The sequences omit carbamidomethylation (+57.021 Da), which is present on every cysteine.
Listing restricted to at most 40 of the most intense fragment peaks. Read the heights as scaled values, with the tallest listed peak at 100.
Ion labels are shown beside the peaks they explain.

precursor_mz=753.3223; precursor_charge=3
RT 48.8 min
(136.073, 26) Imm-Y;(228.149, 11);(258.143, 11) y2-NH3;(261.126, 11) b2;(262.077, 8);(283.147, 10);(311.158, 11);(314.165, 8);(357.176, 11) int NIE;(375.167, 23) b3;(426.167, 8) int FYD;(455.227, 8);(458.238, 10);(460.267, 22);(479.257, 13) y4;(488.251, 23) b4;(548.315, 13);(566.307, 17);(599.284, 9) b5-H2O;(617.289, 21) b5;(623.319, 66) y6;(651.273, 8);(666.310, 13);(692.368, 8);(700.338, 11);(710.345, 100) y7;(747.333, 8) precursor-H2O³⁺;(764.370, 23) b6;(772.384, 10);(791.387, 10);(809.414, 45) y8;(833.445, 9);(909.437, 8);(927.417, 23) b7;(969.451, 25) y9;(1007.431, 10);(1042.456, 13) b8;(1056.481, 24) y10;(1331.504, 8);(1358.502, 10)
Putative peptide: LM(ox)NIEFYDCSCVSGSGFQK
Chance of being right: 0.99
Elemental formula: C96H144N24O33S3 | Error: -1.7 ppm | Explained intensity: 69% | Precursor neutral mass: 2256.945 Da

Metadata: For digestion, trypsin was used.